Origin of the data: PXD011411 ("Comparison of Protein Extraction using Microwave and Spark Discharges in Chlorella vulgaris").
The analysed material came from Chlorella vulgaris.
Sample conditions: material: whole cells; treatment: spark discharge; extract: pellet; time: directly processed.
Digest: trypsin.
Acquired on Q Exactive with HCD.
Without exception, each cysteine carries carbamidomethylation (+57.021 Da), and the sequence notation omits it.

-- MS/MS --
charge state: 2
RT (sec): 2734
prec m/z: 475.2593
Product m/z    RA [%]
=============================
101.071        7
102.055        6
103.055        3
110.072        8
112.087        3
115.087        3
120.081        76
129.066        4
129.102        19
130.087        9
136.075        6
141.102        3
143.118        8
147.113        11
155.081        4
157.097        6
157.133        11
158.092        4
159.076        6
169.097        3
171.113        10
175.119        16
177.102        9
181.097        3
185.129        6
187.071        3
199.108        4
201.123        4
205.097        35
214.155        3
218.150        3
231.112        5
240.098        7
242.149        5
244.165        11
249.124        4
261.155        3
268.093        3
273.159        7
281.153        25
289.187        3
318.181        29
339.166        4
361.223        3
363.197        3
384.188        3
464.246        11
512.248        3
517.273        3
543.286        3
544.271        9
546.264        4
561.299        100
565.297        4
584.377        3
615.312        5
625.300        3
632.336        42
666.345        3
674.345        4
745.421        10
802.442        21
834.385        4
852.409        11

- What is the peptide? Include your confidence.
  FGLAPTSTR
Confidence in the match: 0.99

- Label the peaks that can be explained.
  561.299 [y5+] | 120.081 [imm. F] | 632.336 [y6+] | 205.097 [b2+] | 318.181 [b3+] | 281.153 [y5++] | 802.442 [y8+] | 175.119 [y1+] | 157.133 [int. LA-CO] | 464.246 [y4+] | 745.421 [y7+] | 171.113 [int. GL] | 544.271 [y5-NH3+] | 177.102 [a2+] | 143.118 [int. GL-CO] | 185.129 [int. LA] | 242.149 [int. GLA] | 615.312 [y6-NH3+] | 158.092 [y1-NH3+] | 199.108 [int. PT] | 674.345 [b7+] | 543.286 [y5-H2O+] | 141.102 [int. AP-CO] | 363.197 [y3+] | 181.097 [int. PT-H2O] | 112.087 [imm. R-NH3] | 169.097 [int. AP]

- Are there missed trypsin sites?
  No.